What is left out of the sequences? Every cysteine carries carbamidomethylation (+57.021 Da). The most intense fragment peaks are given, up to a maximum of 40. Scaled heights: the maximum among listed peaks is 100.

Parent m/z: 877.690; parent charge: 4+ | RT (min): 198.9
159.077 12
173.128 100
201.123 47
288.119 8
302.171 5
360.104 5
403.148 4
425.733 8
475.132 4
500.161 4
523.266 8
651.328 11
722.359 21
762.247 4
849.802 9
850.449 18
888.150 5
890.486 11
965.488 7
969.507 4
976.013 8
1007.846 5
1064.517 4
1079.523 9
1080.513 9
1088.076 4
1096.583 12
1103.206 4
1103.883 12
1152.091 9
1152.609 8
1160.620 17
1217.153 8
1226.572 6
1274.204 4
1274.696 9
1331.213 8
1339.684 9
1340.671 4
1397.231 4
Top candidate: TVTGEDDEDLIQQIGDRAVILFNDKAQGYQR (99%)
Modifications: none | Elemental formula: C150H239N43O54 | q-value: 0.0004 | Precursor neutral mass: 3506.731 Da
Peaks accounted for: 173.128 is a2, 201.123 is b2, 722.359 is y6, 850.449 is y7, 1160.620 is y20^2, 1096.583 is y19^2, 159.077 is internal TG, 651.328 is y5, 1079.523 is y9, 1339.684 is y11, 1152.091 is y20-NH3^2, 1217.153 is y21^2, 1331.213 is y23^2, 976.013 is y17^2, 523.266 is y4, 425.733 is y7^2, 288.119 is internal TGE, 965.488 is y8, 1226.572 is y10, 302.171 is b3, 360.104 is internal EDD, 403.148 is internal TGED, 475.132 is internal DDED, 1088.076 is y19-NH3^2, 1103.206 is y29^3

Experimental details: The sample: organism: Trichodesmium; material: colonies of mixed morphology; setting: open ocean surface, subtropical Atlantic; extract: SDS protein extract, tryptic digest. The enzyme used for digestion was trypsin. Recorded on Q Exactive HF.